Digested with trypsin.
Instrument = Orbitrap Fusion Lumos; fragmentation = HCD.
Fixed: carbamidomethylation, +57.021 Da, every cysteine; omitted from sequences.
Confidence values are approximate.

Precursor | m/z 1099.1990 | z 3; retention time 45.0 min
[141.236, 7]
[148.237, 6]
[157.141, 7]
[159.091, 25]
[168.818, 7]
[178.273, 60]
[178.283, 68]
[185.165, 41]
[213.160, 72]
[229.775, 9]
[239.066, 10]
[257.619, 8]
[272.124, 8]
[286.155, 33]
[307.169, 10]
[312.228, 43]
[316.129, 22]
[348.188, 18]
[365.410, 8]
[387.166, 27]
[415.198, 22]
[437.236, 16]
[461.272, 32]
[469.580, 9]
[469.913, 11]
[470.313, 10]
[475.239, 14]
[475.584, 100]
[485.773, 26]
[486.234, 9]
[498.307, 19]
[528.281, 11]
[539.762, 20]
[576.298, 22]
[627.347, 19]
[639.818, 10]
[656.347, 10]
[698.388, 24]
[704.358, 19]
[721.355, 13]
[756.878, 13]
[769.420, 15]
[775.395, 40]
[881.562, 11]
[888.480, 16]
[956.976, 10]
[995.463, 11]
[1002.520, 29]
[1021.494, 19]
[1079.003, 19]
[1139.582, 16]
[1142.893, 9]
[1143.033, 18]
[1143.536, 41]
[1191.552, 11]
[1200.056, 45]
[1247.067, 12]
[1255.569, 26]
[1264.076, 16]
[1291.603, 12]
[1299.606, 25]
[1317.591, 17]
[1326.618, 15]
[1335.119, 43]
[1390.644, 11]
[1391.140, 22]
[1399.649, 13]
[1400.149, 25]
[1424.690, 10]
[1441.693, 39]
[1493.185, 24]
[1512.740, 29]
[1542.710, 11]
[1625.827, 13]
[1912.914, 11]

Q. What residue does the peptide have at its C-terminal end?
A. K (lysine).

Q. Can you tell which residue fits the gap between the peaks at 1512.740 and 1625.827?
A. Measured gap 113.087 versus residue mass 113.084: a match to leucine or isoleucine (L/I).

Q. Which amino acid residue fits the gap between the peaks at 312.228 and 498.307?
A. Gap of 186.079 observed, consistent with residue mass 186.079 for tryptophan (W).

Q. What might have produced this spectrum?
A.
  LVVWEAAQNGADEGTELASNTHNIAQDLSNK [0.99]

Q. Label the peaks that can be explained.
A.
159.091 immonium W
185.165 a2
213.160 b2
272.124 internal-EAA
286.155 internal-VW
312.228 b3
316.129 internal-WE
348.188 y3
387.166 internal-WEA
415.198 internal-VWE
461.272 y4
470.313 a4
486.234 internal-VWEA
498.307 b4
576.298 y5
627.347 b5
698.388 b6
704.358 y6
721.355 y13^2
756.878 y14^2
769.420 b7
775.395 y7
888.480 y8
956.976 y18^2
995.463 y28^3
1002.520 y9
1021.494 y19^2
1079.003 y20^2
1139.582 b11
1143.033 y22^2
1143.536 y22^2 iso1
1191.552 y23-NH3^2
1200.056 y23^2
1255.569 y24-NH3^2
1264.076 y24^2
1299.606 y25^2
1326.618 y26-NH3^2
1335.119 y26^2
1390.644 y27-H2O^2
1391.140 y27-NH3^2
1399.649 y27^2
1400.149 y27^2 iso1
1424.690 y13-NH3
1441.693 y13
1512.740 y14
1625.827 y15